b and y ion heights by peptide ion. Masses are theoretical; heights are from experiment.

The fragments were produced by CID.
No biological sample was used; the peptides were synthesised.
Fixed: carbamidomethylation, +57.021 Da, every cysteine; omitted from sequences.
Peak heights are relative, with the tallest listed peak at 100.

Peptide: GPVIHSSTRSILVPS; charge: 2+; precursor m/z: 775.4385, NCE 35
254.1499 ... 1 b3
302.1711 ... 1 y3
367.2340 ... 1 b4
386.2398 ... 1 y7^2
390.2060 ... 1 b8^2
415.2551 ... 1 y4
468.2565 ... 1 b9^2
480.2797 ... 1 y9^2
504.2929 ... 1 b5
511.7725 ... 1 b10^2
528.3392 ... 1 y5
568.3146 ... 2 b11^2
591.3250 ... 1 b6
592.3251 ... 1 y11^2
624.8566 ... 26 b12^2
648.8671 ... 1 y12^2
674.3908 ... 100 b13^2
678.3569 ... 1 b7
698.4014 ... 1 y13^2
722.9172 ... 5 b14^2
746.9277 ... 1 y14^2
872.5200 ... 1 y8
935.5057 ... 1 b9
959.5520 ... 1 y9
1022.5378 ... 1 b10
1046.5841 ... 2 y10
1135.6218 ... 2 b11
1183.6429 ... 2 y11
1248.7059 ... 3 b12
1296.7271 ... 1 y12
1347.7743 ... 12 b13
1395.7954 ... 1 y13

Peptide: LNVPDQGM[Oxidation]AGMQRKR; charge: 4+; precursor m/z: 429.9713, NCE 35
152.1106 ... 1 y2^2
153.7765 ... 1 y3^3
175.1190 ... 5 y1
228.1343 ... 58 b2
230.1611 ... 2 y3^2
240.1429 ... 1 y5^3
259.1500 ... 1 y6^3
282.8291 ... 3 y7^3
294.1904 ... 1 y4^2
303.2139 ... 2 y2
327.2027 ... 35 b3
331.8409 ... 9 y8^3
359.7107 ... 2 y5^2
388.2214 ... 39 y6^2
423.7400 ... 18 y7^2
424.2554 ... 18 b4
459.3150 ... 30 y3
514.9221 ... 2 b14^3
525.7684 ... 100 y9^2
535.2646 ... 18 y14^3
539.2824 ... 13 b5
587.3736 ... 4 y4
589.7977 ... 5 y10^2
647.3112 ... 2 y11^2
667.3409 ... 4 b6
695.8375 ... 17 y12^2
718.4141 ... 1 y5
724.3624 ... 4 b7
745.3718 ... 1 y13^2
775.4355 ... 1 y6
802.3932 ... 1 y14^2
846.4727 ... 1 y7
871.3978 ... 1 b8
942.4349 ... 1 b9
999.4564 ... 1 b10

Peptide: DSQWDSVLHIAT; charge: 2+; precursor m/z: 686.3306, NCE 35
203.0663 ... 1 b2
304.1867 ... 1 y3
327.2027 ... 1 y6^2
331.1248 ... 3 b3
370.7187 ... 1 y7^2
428.2322 ... 1 y8^2
441.2456 ... 6 y4
517.2042 ... 6 b4
521.2719 ... 1 y9^2
534.7409 ... 7 b9^2
554.3297 ... 7 y5
585.3011 ... 6 y10^2
591.2829 ... 23 b10^2
626.8015 ... 100 b11^2
628.8171 ... 3 y11^2
632.2311 ... 10 b5
653.3981 ... 5 y6
719.2631 ... 2 b6
740.4301 ... 7 y7
818.3315 ... 5 b7
855.4570 ... 10 y8
931.4156 ... 6 b8
1041.5364 ... 9 y9
1068.4745 ... 8 b9
1169.5950 ... 1 y10
1181.5586 ... 8 b10
1252.5957 ... 3 b11
1256.6270 ... 1 y11

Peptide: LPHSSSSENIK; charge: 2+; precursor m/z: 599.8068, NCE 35
211.1441 ... 1 b2
260.1969 ... 1 y2
305.1532 ... 1 b6^2
339.1768 ... 1 y6^2
348.2030 ... 1 b3
374.2398 ... 1 y3
382.6929 ... 1 y7^2
413.1905 ... 1 b8^2
426.2089 ... 1 y8^2
435.2350 ... 1 b4
470.2120 ... 1 b9^2
494.7383 ... 100 y9^2
503.2824 ... 1 y4
522.2671 ... 1 b5
526.7540 ... 2 b10^2
543.2647 ... 8 y10^2
590.3144 ... 19 y5
609.2991 ... 1 b6
677.3464 ... 1 y6
696.3311 ... 1 b7
764.3785 ... 4 y7
825.3737 ... 1 b8
851.4105 ... 5 y8
939.4166 ... 1 b9
988.4694 ... 2 y9
1052.5007 ... 2 b10
1085.5222 ... 1 y10

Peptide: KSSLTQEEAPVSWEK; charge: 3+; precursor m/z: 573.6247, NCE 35
216.1343 ... 1 b2
259.1526 ... 1 b5^2
275.1370 ... 1 y4^2
276.1554 ... 2 y2
303.1663 ... 1 b3
323.1819 ... 1 b6^2
373.1976 ... 96 y6^2
387.7032 ... 4 b7^2
408.7162 ... 21 y7^2
416.2504 ... 5 b4
452.2245 ... 20 b8^2
462.2347 ... 4 y3
487.7431 ... 52 b9^2
517.2980 ... 7 b5
536.2695 ... 4 b10^2
537.7587 ... 3 y9^2
549.2667 ... 12 y4
601.7880 ... 2 y10^2
629.3197 ... 5 b12^2
645.3566 ... 5 b6
648.3351 ... 5 y5
652.3119 ... 3 y11^2
708.8539 ... 1 y12^2
722.3594 ... 3 b13^2
745.3879 ... 100 y6
752.3699 ... 1 y13^2
774.3992 ... 4 b7
786.8807 ... 7 b14^2
795.8859 ... 1 y14^2
816.4250 ... 15 y7
903.4418 ... 11 b8
945.4677 ... 4 y8
974.4789 ... 33 b9
1074.5103 ... 1 y9
1170.6001 ... 1 b11
1202.5688 ... 1 y10
1257.6321 ... 1 b12

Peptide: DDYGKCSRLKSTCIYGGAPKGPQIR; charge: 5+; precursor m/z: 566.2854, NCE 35
175.1190 ... 5 y1
231.0612 ... 9 b2
233.4818 ... 2 y6^3
257.1608 ... 5 y4^2
265.8327 ... 2 y7^3
285.6715 ... 15 y5^2
288.2030 ... 6 y2
289.5117 ... 2 y8^3
290.1241 ... 1 b5^2
327.5261 ... 1 y10^3
328.1397 ... 3 b8^3
349.7190 ... 9 y6^2
370.1394 ... 1 b6^2
381.8805 ... 37 y11^3
394.1245 ... 4 b3
398.2454 ... 100 y7^2
408.5328 ... 1 b10^3
413.6554 ... 1 b7^2
416.2616 ... 9 y3
419.5752 ... 4 y12^3
433.7640 ... 7 y8^2
437.5434 ... 2 b11^3
451.1460 ... 5 b4
462.2747 ... 60 y9^2
471.2260 ... 5 b12^3
506.6013 ... 5 y14^3
513.3143 ... 37 y4
524.5695 ... 27 b13^3
548.2480 ... 35 b9^2
570.3358 ... 45 y5
572.3171 ... 59 y11^2
579.2409 ... 13 b5
612.2955 ... 18 b10^2
616.0049 ... 5 y17^3
628.8591 ... 24 y12^2
635.6259 ... 6 b16^3
654.6330 ... 12 b17^3
655.8115 ... 7 b11^2
668.0387 ... 5 y18^3
678.3120 ... 4 b18^3
697.0494 ... 11 y19^3
698.4308 ... 20 y6
706.3354 ... 13 b12^2
708.8745 ... 9 y13^2
710.6630 ... 7 b19^3
739.2715 ... 4 b6
750.3929 ... 12 y20^3
753.3613 ... 17 b20^3
772.3684 ... 6 b21^3
786.3507 ... 33 b13^2
795.4835 ... 56 y7
802.9143 ... 5 y15^2
812.0984 ... 4 y22^3
826.3036 ... 2 b7
842.8927 ... 61 b14^2
847.4055 ... 4 b23^3
866.4528 ... 3 y23^3
866.5207 ... 3 y8
904.7951 ... 1 y24^3
923.5038 ... 2 y17^2
923.5421 ... 2 y9
924.4244 ... 9 b15^2
980.5636 ... 2 y10
981.4459 ... 5 b17^2
982.4047 ... 2 b8
1001.5544 ... 1 y18^2
1016.9644 ... 22 b18^2
1065.4907 ... 1 b19^2
1095.4888 ... 1 b9
1143.6270 ... 1 y11
1206.5753 ... 1 b22^2
1223.5837 ... 1 b10
1256.7109 ... 1 y12
1411.6635 ... 1 b12

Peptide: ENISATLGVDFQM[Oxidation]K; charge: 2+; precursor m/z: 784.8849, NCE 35
244.0928 ... 3 b2
294.1482 ... 7 y2
357.1768 ... 5 b3
422.2068 ... 4 y3
444.2089 ... 3 b4
477.2417 ... 1 y8^2
515.2460 ... 4 b5
563.2841 ... 5 y10^2
569.2752 ... 18 y4
606.8001 ... 5 y11^2
616.2937 ... 6 b6
663.3421 ... 7 y12^2
684.3021 ... 61 y5
720.3636 ... 13 y13^2
729.3777 ... 19 b7
786.3992 ... 1 b8
840.3920 ... 100 y7
885.4677 ... 17 b9
953.4761 ... 28 y8
1000.4946 ... 9 b10
1054.5238 ... 34 y9
1125.5609 ... 14 y10
1147.5630 ... 5 b11
1212.5929 ... 23 y11
1275.6216 ... 5 b12
1325.6770 ... 3 y12
1422.6570 ... 4 b13
1439.7198 ... 2 y13

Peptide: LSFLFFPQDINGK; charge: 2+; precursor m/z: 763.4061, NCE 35
318.1772 ... 6 y3
348.1918 ... 9 b3
386.2034 ... 1 y7^2
431.2613 ... 5 y4
459.7376 ... 1 y8^2
461.2758 ... 11 b4
533.2719 ... 1 y9^2
546.2882 ... 6 y5
608.3442 ... 26 b5
663.3481 ... 15 y11^2
674.3468 ... 2 y6
706.8641 ... 3 y12^2
755.4127 ... 16 b6
771.3995 ... 78 y7
852.4655 ... 2 b7
918.4680 ... 100 y8
980.5240 ... 3 b8
1065.5364 ... 55 y9
1095.5509 ... 4 b9
1178.6205 ... 10 y10
1208.6350 ... 10 b10
1322.6780 ... 4 b11
1325.6888 ... 2 y11
1379.6995 ... 1 b12
1412.7208 ... 1 y12